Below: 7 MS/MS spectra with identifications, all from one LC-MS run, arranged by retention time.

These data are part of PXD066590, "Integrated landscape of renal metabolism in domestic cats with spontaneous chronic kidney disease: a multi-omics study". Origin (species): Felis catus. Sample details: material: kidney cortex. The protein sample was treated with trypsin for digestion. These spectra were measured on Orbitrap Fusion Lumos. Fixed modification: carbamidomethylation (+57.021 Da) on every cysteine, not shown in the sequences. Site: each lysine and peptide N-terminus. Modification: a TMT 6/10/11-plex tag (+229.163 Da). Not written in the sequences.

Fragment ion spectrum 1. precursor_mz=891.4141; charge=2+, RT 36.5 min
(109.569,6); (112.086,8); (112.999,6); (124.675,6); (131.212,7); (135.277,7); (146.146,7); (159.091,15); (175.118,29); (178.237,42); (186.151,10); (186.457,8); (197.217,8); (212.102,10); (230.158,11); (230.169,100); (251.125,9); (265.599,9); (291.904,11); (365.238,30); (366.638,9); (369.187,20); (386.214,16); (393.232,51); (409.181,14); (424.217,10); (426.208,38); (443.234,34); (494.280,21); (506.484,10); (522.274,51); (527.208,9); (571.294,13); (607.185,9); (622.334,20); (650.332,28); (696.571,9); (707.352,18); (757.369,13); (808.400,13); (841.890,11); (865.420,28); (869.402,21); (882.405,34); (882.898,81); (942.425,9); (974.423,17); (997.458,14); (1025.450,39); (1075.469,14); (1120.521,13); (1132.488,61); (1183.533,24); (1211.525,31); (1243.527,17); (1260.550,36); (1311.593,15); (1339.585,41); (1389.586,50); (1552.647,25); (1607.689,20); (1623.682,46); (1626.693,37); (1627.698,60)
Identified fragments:
ion	m/z
y1+ +R	175.118
y3+ +PN	386.214
y4+ +G	443.234
y5+ +Q	571.294
y6+ +W	757.369
y8+ +GC	974.423
y9+ +T	1075.469
y10+ +G	1132.488
y11+ +Q	1260.550
y12+ +E	1389.586
b1+ +Y	393.232
b2+ +E	522.274
b3+ +Q	650.332
b4+ +G	707.352
b5+ +T	808.400
b6+ +G	865.420
b7+ +C	1025.450
b8+ +W	1211.525
b9+ +Q	1339.585
b12+ +GPN	1607.689
y3-NH3+	369.187
y4-NH3+	426.208
y11-NH3+	1243.527
a1+	365.238
a2+	494.280
a3+	622.334
a7+	997.458
a8+	1183.533
a9+	1311.593
precursor-H2O++	882.405
precursor-NH3++	882.898
PN internal	212.102
immonium R-NH3	112.086
immonium W	159.091
whole tag	230.169
Proposed peptide: YEQGTGCWQGPNR (99%)
Share of listed intensity explained: 71%; Order not shown by the fragments: P11-N12

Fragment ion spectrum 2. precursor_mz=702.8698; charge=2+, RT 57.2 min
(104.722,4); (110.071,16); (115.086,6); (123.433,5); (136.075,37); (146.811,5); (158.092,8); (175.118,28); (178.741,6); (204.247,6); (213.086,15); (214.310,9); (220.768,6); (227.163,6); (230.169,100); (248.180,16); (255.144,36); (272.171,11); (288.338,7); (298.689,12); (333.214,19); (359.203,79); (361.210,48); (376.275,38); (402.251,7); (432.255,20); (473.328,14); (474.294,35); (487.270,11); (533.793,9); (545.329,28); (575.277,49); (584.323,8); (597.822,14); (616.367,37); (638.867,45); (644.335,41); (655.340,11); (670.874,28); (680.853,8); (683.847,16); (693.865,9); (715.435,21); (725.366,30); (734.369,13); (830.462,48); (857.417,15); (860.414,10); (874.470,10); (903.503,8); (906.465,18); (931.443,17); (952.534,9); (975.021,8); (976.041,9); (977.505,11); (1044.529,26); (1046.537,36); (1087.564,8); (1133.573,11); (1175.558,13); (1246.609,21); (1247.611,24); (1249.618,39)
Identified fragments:
ion	m/z
y1+ +R	175.118
y2+ +P	272.171
y3+ +S	359.203
y5+ +TD	575.277
y8+ +AVD	860.414
y9+ +A	931.443
y10+ +I	1044.529
b1+ +M	361.210
b2+ +I	474.294
b3+ +A	545.329
b4+ +A	616.367
b5+ +V	715.435
b6+ +D	830.462
b8+ +TD	1046.537
b9+ +S	1133.573
y1-NH3+	158.092
y2-NH3+	255.144
a1+	333.214
precursor-H2O++	693.865
whole tag	230.169
Proposed peptide: MIAAVDTDSPR (99%)
Share of listed intensity explained: 50%; Order not shown by the fragments: T7-D8

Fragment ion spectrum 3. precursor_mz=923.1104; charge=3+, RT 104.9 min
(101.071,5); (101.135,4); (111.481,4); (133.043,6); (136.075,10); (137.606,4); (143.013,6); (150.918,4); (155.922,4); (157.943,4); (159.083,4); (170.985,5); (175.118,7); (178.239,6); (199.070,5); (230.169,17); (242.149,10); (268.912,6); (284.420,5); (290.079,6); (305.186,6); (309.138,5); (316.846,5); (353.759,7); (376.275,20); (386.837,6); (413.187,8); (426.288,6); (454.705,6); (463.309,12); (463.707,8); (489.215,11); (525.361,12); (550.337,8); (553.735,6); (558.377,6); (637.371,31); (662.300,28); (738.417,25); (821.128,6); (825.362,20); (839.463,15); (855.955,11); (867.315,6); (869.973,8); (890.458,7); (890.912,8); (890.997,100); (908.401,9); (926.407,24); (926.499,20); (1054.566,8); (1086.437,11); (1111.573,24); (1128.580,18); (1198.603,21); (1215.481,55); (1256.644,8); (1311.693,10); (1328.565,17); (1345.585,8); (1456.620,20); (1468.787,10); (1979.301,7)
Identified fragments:
ion	m/z
y1+ +K	376.275
y2+ +S	463.309
y3+ +S	550.337
y4+ +S	637.371
y5+ +T	738.417
y6+ +T	839.463
y7+ +S	926.499
y9+ +GQ	1111.573
y10+ +S	1198.603
y11+ +L	1311.693
b4+	662.300
b5+ +Y	825.362
b6+ +T	926.407
b7+ +C	1086.437
b8+ +E	1215.481
b9+ +L	1328.565
b10+ +Q	1456.620
b6-H2O+	908.401
LQ internal	242.149
CE internal	290.079
immonium Q	101.071
immonium C(cam)	133.043
immonium Y	136.075
whole tag	230.169
Proposed peptide: DEGMYTCELQLSGQSTTSSSK (99%)
Share of listed intensity explained: 54%; Order not shown by the fragments: D1-M4, G13-Q14

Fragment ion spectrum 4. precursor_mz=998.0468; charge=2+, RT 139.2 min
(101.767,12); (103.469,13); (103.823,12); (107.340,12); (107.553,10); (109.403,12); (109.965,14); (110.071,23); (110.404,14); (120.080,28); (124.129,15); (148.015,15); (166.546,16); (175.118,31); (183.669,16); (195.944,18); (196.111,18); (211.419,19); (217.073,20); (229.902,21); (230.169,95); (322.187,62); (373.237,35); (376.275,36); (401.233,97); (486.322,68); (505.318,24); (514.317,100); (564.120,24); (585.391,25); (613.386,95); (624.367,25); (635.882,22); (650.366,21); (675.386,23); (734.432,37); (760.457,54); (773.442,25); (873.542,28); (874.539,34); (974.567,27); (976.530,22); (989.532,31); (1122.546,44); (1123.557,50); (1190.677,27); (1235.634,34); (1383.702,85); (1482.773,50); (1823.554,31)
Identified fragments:
ion	m/z
y1+ +R	175.118
y2+ +F	322.187
y10+	1122.546
y11+ +L	1235.634
b2+ +GN	401.233
b3+ +L	514.317
b4+ +V	613.386
b5+ +F	760.457
b6+ +L	873.542
a2+	373.237
a3+	486.322
a4+	585.391
precursor-NH3++	989.532
immonium F	120.080
whole tag	230.169
y10+ M+1	1123.557
Proposed peptide: GNLVFLTGSAQNIEFR (90%)
Share of listed intensity explained: 52%; Order not shown by the fragments: G1-N2, T7-E14

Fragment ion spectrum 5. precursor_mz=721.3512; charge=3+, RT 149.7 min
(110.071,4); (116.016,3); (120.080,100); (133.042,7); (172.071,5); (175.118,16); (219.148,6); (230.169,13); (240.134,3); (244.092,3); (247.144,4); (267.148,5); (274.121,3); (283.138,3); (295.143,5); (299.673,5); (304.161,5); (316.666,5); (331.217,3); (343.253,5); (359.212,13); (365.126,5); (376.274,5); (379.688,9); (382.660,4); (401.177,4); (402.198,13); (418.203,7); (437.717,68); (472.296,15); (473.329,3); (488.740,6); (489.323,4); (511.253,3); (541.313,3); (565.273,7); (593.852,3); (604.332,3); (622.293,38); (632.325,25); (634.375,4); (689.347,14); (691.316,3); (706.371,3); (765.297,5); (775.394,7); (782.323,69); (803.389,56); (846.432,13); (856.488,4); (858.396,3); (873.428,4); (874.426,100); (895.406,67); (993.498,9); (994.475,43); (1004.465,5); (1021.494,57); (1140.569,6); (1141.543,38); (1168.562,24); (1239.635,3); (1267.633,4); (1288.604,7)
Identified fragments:
ion	m/z
y1+ +R	175.118
y2+ +E	304.161
y3+ +N	418.203
y4+ +F	565.273
y4++	283.138
y5+ +G	622.293
y6+ +C	782.323
y7+ +L	895.406
y8+ +V	994.475
y9+ +F	1141.543
y10+ +F	1288.604
b1+ +E	359.212
b2+ +L	472.296
b3+ +C	632.325
b4+ +G	689.347
b5+ +N	803.389
b6+ +A	874.426
b7+ +F	1021.494
b8+ +F	1168.562
b9+ +V	1267.633
y3-NH3+	401.177
y6-NH3+	765.297
y6-H2O++	382.660
y8-H2O++	488.740
b7-NH3+	1004.465
a1+	331.217
a3+	604.332
a5+	775.394
a6+	846.432
a7+	993.498
a8+	1140.569
a9+	1239.635
GN internal	172.071
FV-CO internal	219.148
NE internal	244.092
FV internal	247.144
FF-CO internal	267.148
LC internal	274.121
FF internal	295.143
CGF internal	365.126
immonium F	120.080
immonium C(cam)	133.042
whole tag	230.169
Proposed peptide: ELCGNAFFVLCGFNER (99%)
Share of listed intensity explained: 84%; Order not shown by the fragments: none

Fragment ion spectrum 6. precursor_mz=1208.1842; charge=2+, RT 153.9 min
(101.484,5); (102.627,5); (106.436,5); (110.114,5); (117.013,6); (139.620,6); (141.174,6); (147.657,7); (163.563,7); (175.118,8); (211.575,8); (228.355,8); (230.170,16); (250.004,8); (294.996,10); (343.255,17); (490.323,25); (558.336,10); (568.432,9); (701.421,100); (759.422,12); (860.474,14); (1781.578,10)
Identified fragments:
ion	m/z
y4+	701.421
b1+ +I	343.255
b2+ +F	490.323
b5+ +PGD	759.422
b6+ +T	860.474
whole tag	230.170
Proposed peptide: IFPGDTILETGEVIPPMK (90%)
Share of listed intensity explained: 59%; Order not shown by the fragments: P3-D5, I7-I14, P15-K18

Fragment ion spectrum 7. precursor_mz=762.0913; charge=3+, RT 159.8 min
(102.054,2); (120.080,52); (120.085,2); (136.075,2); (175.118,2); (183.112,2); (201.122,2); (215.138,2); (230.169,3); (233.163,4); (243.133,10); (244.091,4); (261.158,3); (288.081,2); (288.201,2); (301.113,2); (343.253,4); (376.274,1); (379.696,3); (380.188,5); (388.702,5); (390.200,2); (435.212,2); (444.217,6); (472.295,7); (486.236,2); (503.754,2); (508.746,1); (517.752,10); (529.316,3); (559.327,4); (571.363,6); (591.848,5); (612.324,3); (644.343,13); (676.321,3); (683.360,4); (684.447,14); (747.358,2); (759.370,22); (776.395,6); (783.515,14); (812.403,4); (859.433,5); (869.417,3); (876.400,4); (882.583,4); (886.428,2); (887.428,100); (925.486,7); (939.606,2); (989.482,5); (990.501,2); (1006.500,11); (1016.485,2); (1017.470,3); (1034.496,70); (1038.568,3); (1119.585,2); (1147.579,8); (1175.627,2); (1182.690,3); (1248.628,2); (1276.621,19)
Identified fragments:
ion	m/z
y1+ +R	175.118
y5+	676.321
y6+ +A	747.358
y7+ +E	876.400
y8+ +I	989.482
b3+ +DIL	571.363
b4+ +I	684.447
b5+ +V	783.515
b6+ +V	882.583
b7+ +G	939.606
b9+ +NE	1182.690
y5-CH4SO+	612.324
y6-CH4SO+	683.360
y7-CH4SO+	812.403
y8-CH4SO+	925.486
y8-H2O++	486.236
y9-CH4SO+	1038.568
immonium E	102.054
whole tag	230.169
Proposed peptide: DILIVVGNEIIEAPM[+15.9949]AWR (90%)
Share of listed intensity explained: 17%; Order not shown by the fragments: D1-L3, N8-E9, P14-W17